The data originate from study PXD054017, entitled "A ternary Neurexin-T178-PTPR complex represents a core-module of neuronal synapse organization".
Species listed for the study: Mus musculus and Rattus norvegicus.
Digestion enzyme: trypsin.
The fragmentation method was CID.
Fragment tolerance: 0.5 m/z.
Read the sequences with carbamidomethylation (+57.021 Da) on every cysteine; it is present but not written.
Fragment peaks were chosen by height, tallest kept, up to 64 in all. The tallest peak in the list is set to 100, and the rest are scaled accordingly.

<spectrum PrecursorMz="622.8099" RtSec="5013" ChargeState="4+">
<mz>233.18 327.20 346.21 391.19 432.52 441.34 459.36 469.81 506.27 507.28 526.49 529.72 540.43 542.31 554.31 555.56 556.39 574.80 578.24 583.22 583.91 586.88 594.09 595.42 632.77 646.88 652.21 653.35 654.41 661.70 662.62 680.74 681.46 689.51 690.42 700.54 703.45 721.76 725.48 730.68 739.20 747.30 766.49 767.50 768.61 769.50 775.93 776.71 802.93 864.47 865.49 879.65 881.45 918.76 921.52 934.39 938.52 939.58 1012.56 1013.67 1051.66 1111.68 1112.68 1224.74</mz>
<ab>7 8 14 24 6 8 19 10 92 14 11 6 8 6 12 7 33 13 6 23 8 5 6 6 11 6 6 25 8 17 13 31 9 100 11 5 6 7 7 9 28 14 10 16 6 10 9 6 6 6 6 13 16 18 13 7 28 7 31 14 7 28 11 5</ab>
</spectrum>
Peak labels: b2 233.18 | y5++ 327.20 | b3 346.21 | y3 391.19 | b4 459.36 | y8++ 469.81 | y4 506.27 | y4 iso1 507.28 | y9++ 526.49 | b9++ 556.39 | y10++ 583.22 | y11++ 632.77 | y5 653.35 | y5 iso1 654.41 | y12++ 689.51 | y13++ 739.20 | y6 767.50 | y6 iso1 768.61 | b6 769.50 | b13++ 775.93 | y14++ 802.93 | y7-NH3 864.47 | y7 881.45 | b16++ 918.76 | y8-NH3 921.52 | y8 938.52 | y8 iso1 939.58 | b8 1012.56 | b8 iso1 1013.67 | y9 1051.66 | b9 1111.68 | b9 iso1 1112.68 | b10 1224.74
Candidate peptides:
1. TMIIYFDQVLVNIGNNFDSER - very high, 99%
Chemical formula: C111H170N28O35S; Theoretical neutral mass: 2487.2104 Da; Error: +0.0 ppm; Intensity explained: 70%; Cleavages seen: 16 of 20; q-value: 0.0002; Residues the ladder does not order: T1-M2, Y5-F6, S19-R21